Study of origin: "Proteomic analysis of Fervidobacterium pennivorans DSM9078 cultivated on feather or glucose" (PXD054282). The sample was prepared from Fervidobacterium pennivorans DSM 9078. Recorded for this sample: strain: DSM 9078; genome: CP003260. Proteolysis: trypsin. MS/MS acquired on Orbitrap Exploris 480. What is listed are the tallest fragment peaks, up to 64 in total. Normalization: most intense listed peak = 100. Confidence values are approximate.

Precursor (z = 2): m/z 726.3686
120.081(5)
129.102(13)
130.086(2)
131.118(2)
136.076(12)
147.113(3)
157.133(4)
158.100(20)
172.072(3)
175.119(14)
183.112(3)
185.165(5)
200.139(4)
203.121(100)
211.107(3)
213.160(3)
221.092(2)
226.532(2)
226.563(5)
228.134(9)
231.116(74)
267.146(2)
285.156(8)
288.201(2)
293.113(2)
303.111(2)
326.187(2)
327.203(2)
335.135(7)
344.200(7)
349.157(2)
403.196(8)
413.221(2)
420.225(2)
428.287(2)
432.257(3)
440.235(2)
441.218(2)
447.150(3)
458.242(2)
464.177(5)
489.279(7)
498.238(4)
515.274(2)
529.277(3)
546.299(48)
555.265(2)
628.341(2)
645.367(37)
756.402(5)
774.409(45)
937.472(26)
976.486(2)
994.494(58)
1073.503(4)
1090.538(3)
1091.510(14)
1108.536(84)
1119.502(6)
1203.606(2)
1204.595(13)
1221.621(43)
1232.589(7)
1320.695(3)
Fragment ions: y1 +R 175.119, y2 +I 288.201, y4 +GS 432.257, y5 +G 489.279, y6 +G 546.299, y7 +V 645.367, y8 +E 774.409, y9 +Y 937.472, y10 +G 994.494, y11 +N 1108.536, y12 +I 1221.621, y13 +V 1320.695, b2 +MV 231.116, b3 +I 344.200, b4 +N 458.242, y6-NH3 529.277, y7-NH3 628.341, y8-H2O 756.402, y10-H2O 976.486, y11-NH3 1091.510, y12-H2O 1203.606, y12-NH3 1204.595, b3-H2O 326.187, b4-H2O 440.235, b4-NH3 441.218, b5-NH3 498.238, a2 203.121, internal-NG 172.072, internal-VI-CO 185.165, internal-IN-CO 200.139, internal-VI 213.160, internal-GY 221.092, internal-IN 228.134, internal-ING 285.156, internal-YE 293.113, internal-VIN 327.203, internal-NGY 335.135, internal-NGYE 464.177, Imm-Y 136.076
Best hit: MVINGYEVGGGSIR [0.99]
Mods: none
Theoretical neutral mass: 1450.7238 Da
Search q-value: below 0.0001
Source protein: Aspartate--tRNA ligase (aspS, H9UEJ4)
Location: 465-478
Observed mass: 1450.723 Da
Order not fixed by the main ion series: G11-S12